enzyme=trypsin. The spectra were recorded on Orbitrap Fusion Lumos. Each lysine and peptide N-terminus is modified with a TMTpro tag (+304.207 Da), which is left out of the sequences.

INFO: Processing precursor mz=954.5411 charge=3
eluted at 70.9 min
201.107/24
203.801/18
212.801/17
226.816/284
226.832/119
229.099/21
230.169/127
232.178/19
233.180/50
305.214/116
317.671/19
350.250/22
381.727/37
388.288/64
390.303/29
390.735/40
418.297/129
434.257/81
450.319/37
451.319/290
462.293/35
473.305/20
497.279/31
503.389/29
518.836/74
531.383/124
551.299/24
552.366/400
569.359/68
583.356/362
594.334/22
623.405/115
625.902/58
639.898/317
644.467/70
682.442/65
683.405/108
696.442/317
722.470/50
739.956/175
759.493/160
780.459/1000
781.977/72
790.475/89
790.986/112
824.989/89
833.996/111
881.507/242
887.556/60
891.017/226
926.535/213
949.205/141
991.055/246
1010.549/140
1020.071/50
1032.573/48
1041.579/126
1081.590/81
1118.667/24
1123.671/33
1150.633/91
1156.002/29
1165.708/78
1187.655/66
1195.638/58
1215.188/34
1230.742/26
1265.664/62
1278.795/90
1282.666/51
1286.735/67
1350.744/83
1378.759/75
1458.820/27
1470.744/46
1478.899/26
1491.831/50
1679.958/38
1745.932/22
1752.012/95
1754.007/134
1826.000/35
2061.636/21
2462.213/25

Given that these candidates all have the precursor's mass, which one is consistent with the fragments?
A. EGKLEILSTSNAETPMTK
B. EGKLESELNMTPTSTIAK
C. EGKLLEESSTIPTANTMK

A = EGKLEILSTSNAETPMTK. Ion matches (b and y): 27 for A, 7 for B and 7 for C.

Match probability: 99%
Ion assignments: [(451.319, "y1"), (552.366, "y2"), (683.405, "y3"), (780.459, "y4"), (390.735, "y4^2"), (881.507, "y5"), (1010.549, "y6"), (1081.590, "y7"), (1195.638, "y8"), (1282.666, "y9"), (1470.744, "y11"), (434.257, "b1"), (462.293, "b3^2"), (518.836, "b4^2"), (1165.708, "b5"), (583.356, "b5^2"), (1278.795, "b6"), (639.898, "b6^2"), (696.442, "b7^2"), (1478.899, "b8"), (739.956, "b8^2"), (790.475, "b9^2"), (833.996, "b10^2"), (891.017, "b11^2"), (926.535, "b12^2"), (991.055, "b13^2"), (1041.579, "b14^2"), (381.727, "y4-H2O^2"), (824.989, "b10-H2O^2"), (1032.573, "b14-H2O^2"), (201.107, "internal-PM-CO"), (229.099, "internal-PM"), (305.214, "cleaved tag")]
Probable co-eluting peptide: LILDGAGNEVATK/2 at m/z 955.07, with b2 531.383, y3 623.405, b3 644.467, y4 722.470, b4 759.493, b6 887.556, y9 1150.633, b9 1187.655, y10 1265.664, y12 1491.831